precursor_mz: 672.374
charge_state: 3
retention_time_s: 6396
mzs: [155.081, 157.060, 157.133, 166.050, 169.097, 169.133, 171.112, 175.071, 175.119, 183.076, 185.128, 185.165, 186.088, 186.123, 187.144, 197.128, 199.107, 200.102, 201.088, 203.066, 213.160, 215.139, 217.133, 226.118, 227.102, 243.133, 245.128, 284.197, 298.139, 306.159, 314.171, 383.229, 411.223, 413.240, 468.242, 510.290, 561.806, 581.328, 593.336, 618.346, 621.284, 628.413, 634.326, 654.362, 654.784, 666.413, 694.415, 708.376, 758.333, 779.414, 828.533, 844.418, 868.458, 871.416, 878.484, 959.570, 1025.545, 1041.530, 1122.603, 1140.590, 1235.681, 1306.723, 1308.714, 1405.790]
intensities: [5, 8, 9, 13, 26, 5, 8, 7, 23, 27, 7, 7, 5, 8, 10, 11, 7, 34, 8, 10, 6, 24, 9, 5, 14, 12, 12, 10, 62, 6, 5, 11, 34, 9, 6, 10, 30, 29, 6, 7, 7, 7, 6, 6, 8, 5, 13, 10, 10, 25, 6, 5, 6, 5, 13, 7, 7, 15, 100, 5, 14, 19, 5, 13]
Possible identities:
1. AQPAEIVALPFVAQNYKR 0.99
From protein: aminomethyltransferase (gcvT, Q5LLH0)
Location: 348-365
Organism: Ruegeria pomeroyi
Stretches of unproven order: A1-Q2, P3-I6, Q14-K17
Annotation: 175.119 -> y1; 183.076 -> b2-17; 200.102 -> b2; 284.197 -> int(IVA); 298.139 -> int(PAE); 314.171 -> int(AEI); 411.223 -> int(PAEI); 413.240 -> int(AEIV); 510.290 -> int(PAEIV); 561.806 -> y9^2; 581.328 -> int(PAEIVA); 618.346 -> y10^2; 708.376 -> y5; 779.414 -> y6; 878.484 -> y7; 1025.545 -> y8; 1122.603 -> y9; 1235.681 -> y10; 1306.723 -> y11; 1405.790 -> y12
Apparently also in the isolation window: SDDDEQNAVGLLHWEMR, 3+, precursor 672.30. Ions: 203.066 -> b2; 306.159 -> y2; 621.284 -> y4; 758.333 -> y5; 871.416 -> y6; 1041.530 -> y8; 1140.590 -> y9

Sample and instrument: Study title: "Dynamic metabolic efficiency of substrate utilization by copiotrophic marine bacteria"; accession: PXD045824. Species in the dataset: Alteromonas macleodii and Ruegeria pomeroyi DSS-3. Experimental condition: strain: DSS-3; material: cells; medium: acetate. Digest: trypsin. The spectra were recorded on Orbitrap Fusion.